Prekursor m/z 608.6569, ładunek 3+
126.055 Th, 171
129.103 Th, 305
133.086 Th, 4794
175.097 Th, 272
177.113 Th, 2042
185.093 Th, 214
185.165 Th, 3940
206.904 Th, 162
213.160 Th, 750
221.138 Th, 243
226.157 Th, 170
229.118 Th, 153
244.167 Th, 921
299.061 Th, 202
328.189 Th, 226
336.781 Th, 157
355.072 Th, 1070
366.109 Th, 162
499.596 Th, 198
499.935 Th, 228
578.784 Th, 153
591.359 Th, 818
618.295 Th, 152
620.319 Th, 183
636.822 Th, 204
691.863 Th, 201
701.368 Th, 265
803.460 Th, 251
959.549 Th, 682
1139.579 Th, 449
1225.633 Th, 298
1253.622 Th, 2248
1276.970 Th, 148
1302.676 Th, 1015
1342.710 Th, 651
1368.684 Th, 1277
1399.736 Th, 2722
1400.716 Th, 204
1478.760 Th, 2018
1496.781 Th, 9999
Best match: VIDPPPIVQLEINNPK + a calcium ion in place of two protons (+37.947 Da) (site open) 40%; else anything else 60%
Peak annotations:
y13: 1496.78
a2: 185.17
y12: 1399.74
y13-H2O: 1478.76
y11: 1302.68
y2: 244.17
b2: 213.16
b9: 959.55
y1-H2O: 129.10
y13(3+) iso1: 499.94
b3: 328.19
y12-NH3(2+): 691.86
y13(3+): 499.60
y2-H2O: 226.16
int ID: 229.12

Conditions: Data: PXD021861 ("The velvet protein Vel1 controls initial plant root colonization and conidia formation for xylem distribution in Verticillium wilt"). The sample derives from Verticillium dahliae JR2. Recorded for this sample: strain: JR2; material: mycelium; medium: potato dextrose medium; time: 72 h growth; extract: GFP-Trap affinity pull-down. Proteins were cut into peptides with trypsin. For these measurements the instrument was Q Exactive HF. Multiply charged fragments may be listed at their singly charged m/z, since the data were charge-deconvoluted.